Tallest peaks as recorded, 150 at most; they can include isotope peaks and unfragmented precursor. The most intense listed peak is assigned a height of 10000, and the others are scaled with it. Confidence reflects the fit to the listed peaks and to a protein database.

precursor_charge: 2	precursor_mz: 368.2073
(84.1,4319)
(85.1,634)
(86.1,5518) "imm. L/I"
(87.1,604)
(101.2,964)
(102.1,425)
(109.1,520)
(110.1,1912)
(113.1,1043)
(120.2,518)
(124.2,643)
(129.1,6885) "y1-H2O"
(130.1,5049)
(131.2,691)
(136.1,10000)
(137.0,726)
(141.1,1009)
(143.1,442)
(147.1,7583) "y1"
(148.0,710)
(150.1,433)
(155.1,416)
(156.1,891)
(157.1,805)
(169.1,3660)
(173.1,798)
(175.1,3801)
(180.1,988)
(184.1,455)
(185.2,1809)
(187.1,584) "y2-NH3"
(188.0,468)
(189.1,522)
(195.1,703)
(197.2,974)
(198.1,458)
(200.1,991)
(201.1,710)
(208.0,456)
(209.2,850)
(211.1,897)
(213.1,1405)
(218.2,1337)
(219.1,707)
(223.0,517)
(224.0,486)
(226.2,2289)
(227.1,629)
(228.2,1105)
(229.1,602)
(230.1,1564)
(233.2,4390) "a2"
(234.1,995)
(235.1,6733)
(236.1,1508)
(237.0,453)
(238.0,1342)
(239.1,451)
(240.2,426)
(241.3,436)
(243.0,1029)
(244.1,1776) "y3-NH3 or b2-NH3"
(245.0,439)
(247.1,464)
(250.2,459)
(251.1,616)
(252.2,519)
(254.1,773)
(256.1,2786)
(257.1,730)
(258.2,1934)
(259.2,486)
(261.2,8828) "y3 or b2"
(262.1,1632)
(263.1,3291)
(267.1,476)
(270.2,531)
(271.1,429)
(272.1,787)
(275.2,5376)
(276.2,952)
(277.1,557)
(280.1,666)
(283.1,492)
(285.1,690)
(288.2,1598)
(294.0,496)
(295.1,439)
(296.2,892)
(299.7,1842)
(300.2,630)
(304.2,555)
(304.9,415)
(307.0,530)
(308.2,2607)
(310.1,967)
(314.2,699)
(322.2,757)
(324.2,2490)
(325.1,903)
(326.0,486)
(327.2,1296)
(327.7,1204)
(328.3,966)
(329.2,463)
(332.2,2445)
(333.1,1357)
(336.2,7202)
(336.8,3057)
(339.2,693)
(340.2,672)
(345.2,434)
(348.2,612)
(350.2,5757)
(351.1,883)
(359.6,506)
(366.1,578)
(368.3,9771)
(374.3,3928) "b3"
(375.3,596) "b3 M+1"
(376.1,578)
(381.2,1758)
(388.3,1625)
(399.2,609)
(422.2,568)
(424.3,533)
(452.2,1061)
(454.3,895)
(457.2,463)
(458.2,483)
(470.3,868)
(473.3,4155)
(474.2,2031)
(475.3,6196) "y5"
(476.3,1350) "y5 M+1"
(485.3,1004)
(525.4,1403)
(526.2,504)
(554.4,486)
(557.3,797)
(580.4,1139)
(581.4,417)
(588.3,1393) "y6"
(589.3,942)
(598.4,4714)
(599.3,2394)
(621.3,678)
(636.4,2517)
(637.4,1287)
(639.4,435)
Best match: M(ox)LLTGGK
Assignment confidence: probable, 95%
Mods: oxidation on M1 | Cleavages seen: 4 of 6 | Order not fixed by the main ion series: T4-G6

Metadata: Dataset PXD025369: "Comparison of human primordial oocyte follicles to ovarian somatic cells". Sample source (organism): Homo sapiens. Experimental condition: clinical group: ovarian surgery patients. Cleaved with trypsin. For these measurements the instrument was Orbitrap Eclipse and fragmentation was done by HCD. Fragment m/z values are accurate only to about 0.5.